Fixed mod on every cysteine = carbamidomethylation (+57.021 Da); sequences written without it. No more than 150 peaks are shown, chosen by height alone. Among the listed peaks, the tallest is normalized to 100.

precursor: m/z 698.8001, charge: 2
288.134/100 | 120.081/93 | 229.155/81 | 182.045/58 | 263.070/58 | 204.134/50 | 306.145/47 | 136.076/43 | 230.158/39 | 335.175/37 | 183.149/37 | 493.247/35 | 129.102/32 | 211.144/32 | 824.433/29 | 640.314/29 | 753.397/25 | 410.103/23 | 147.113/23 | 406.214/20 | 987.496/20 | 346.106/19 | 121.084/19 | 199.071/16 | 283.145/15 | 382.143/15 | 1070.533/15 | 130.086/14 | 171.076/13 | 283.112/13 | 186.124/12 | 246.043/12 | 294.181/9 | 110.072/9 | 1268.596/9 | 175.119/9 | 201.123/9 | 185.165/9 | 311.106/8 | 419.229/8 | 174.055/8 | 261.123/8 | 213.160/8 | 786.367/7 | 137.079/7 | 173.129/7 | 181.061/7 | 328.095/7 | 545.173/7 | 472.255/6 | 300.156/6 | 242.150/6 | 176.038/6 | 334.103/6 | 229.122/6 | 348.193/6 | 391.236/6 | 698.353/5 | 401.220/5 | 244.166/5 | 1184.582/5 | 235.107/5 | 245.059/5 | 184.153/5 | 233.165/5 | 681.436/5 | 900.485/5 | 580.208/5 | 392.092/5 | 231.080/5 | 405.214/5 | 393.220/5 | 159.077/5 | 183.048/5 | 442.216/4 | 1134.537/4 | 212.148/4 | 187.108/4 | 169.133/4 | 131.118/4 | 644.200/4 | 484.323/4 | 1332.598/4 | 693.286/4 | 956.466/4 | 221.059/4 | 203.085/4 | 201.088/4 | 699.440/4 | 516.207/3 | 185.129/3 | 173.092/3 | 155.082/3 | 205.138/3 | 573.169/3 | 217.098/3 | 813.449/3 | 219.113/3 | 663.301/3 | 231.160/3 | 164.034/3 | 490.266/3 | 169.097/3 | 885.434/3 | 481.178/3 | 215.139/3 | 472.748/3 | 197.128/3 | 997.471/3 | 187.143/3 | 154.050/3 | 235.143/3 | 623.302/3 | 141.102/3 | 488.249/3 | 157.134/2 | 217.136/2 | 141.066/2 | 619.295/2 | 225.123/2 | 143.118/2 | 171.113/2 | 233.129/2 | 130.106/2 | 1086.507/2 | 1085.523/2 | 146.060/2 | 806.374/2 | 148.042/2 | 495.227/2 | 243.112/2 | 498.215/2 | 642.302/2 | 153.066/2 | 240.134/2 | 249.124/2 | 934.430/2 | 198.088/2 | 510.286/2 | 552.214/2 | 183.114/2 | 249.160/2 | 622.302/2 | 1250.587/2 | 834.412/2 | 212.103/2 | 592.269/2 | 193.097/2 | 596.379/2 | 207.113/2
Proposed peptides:
* DM(+15.99)M(+15.99)YALFSAMGK | 0.99
Modified residues: oxidation on M2 and oxidation on M3 | Chemical formula: C60H93N13O19S3 | Matched intensity: 54% | Measured neutral mass: 1395.586 Da
Fragment ions: 120.081 imm. F, 121.084 imm. F isotope, 129.102 y1-H2O, 130.086 y1-NH3, 130.106 y1-H2O isotope, 136.076 imm. Y, 137.079 imm. Y isotope, 147.113 y1, 186.124 y2-H2O, 187.108 y2-NH3, 199.071 b2-CH4SO, 204.134 y2, 205.138 y2 isotope, 245.059 b2-H2O, 263.070 b2, 288.134 FSA-H2O internal, 306.145 FSA internal, 335.175 y3, 346.106 b3-CH4SO, 348.193 YAL internal, 382.143 M(+15.99)YA internal, 392.092 b3-H2O, 406.214 y4, 410.103 b3, 419.229 ALFS internal, 493.247 y5, 495.227 M(+15.99)YAL internal, 545.173 a4, 573.169 b4, 580.208 b5-CH4SO, 622.302 y6-H2O, 640.314 y6, 644.200 b5, 753.397 y7, 824.433 y8, 987.496 y9, 1070.533 y10-CH4SO, 1134.537 y10

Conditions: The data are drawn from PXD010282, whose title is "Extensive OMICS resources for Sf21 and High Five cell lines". Organisms in this study: Spodoptera frugiperda and Trichoplusia ni. Proteogenomic resource study building genome assemblies and gene predictions for the insect cell lines Sf21 (Spodoptera frugiperda) and High Five (Trichoplusia ni). Deep proteomes of each cell line were acquired to validate predicted genes; there is no experimental treatment. Conditions of this sample: strain: Sf21; material: cells; extract: tryptic peptides, high pH reversed-phase prefractionated; method: MaxQuant Andromeda peak list, HCD FTMS. The protein sample was treated with trypsin for digestion. Where isotope peaks gave a fragment's charge, it was converted to its singly charged m/z.